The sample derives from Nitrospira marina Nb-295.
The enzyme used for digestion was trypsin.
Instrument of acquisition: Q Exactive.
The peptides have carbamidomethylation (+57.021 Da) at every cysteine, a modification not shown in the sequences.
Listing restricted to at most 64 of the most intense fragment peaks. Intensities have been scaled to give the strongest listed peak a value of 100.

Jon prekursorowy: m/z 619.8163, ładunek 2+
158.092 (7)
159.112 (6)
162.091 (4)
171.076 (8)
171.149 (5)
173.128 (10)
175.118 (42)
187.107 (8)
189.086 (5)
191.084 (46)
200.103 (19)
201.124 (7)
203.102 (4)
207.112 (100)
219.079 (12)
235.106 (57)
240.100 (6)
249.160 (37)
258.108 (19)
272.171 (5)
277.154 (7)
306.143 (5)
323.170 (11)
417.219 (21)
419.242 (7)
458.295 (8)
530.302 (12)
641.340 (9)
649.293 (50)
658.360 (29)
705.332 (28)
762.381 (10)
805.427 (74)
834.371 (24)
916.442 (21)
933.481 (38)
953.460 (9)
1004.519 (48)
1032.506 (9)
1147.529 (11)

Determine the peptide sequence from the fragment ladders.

Charge 2+ and m/z 619.8163 put the neutral mass of the precursor at 1237.618 Da.

y ladder (C-terminus first), start = water + proton (19.018):
y1 175.118: +156.100 = R
y3 417.219: +242.101 = a mass that would fit N + Q
y4 530.302: +113.083 = L/I
y5 658.360: +128.058 = Q
y6 805.427: +147.067 = F
y7 933.481: +128.054 = Q
y8 1004.519: +71.038 = A
From the end of the y ladder to the whole peptide (MH+): 234.11 = a mass that would fit A + Y, or F + S, or H + P

For the b series, read from the N-terminus and start from a proton (1.007):
b2 235.106: +234.099 = a mass that would fit A + Y, or F + S, or H + P
b3 306.143: +71.037 = A

Partial sequence: <gap 234.099>AQFQL<gap 242.101>R. L is written for L/I.

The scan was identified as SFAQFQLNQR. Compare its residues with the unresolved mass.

SF weighs 234.100, for the gap of 234.099.
NQ weighs 242.102, for the gap of 242.101.
Its calculated mass is 1237.620 Da, and the precursor gives 1237.618.

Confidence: very strong
Peak labels: 158.09 [y1-NH3+], 175.12 [y1+], 200.10 [int AQ], 207.11 [a2+], 235.11 [b2+], 306.14 [b3+], 417.22 [y3+], 530.30 [y4+], 641.34 [y5-NH3+], 658.36 [y5+], 805.43 [y6+], 933.48 [y7+], 1004.52 [y8+]